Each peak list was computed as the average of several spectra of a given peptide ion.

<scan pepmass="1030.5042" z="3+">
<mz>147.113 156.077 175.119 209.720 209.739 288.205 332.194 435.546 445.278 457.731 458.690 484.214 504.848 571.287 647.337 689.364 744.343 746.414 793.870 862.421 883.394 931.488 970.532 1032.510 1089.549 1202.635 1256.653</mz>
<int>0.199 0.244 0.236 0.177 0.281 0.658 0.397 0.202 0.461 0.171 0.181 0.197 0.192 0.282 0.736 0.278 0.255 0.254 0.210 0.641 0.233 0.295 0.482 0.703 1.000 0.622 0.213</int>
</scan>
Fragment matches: 147.113 [y1], 332.194 [y3], 445.278 [y4], 457.731 [y9-17^2+], 571.287 [b5], 647.337 [y6], 746.414 [y7], 883.394 [b8-17], 931.488 [y9], 1089.549 [y11], 1202.635 [y12], 1256.653 [y13-17]
Candidate sequences:
1. LSNQQSNQSVSGEQLESALGTNAVSDLGQK (confidence 90%)
Modified residues: none; Chemical formula: C125H209N39O52; Calculated monoisotopic mass: 3088.4909 Da; Cleavages seen: 9 of 29; Stretches of unproven order: L1-Q5, S6-A18, G20-T21, N22-A23, S25-D26, G28-Q29

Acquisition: Sampled organism(s): Escherichia coli. Precursors were fragmented using HCD.